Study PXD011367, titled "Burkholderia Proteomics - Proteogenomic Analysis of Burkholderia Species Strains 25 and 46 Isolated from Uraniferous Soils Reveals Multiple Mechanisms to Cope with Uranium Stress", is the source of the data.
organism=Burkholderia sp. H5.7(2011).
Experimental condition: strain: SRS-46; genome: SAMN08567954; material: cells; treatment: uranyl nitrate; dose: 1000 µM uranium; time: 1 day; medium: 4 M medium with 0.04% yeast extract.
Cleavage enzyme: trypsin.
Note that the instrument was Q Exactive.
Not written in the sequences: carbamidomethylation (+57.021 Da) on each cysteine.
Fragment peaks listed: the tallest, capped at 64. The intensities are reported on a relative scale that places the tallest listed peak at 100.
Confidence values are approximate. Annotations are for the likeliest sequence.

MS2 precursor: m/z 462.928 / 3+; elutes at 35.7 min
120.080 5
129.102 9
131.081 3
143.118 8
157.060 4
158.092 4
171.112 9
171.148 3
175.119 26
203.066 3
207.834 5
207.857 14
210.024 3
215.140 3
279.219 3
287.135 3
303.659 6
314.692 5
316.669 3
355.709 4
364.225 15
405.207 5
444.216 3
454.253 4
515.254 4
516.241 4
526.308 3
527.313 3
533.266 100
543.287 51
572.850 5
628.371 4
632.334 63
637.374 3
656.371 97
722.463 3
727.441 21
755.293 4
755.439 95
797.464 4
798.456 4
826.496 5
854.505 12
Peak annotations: 175.119: y_1, 405.207: y_3, 533.266: y_5, 632.334: y_6, 316.669: y_6++, 158.092: b_3++, 543.287: b_5, 656.371: b_6, 755.439: b_7, 854.505: b_8, 287.135: y_2-NH3, 444.216: y_4-H2O, 515.254: y_5-H2O, 516.241: y_5-NH3, 131.081: a_2, 628.371: a_6, 727.441: a_7, 143.118: internal VA-CO, 171.112: internal VA
Ranking:
1. ASRLDLVVAGTER (99%)
Monoisotopic mass: 1385.7627 Da
Intensity explained: 81%
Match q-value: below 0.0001
Source protein: Polyribonucleotide nucleotidyltransferase (pnp, A0AA88Z4Z3)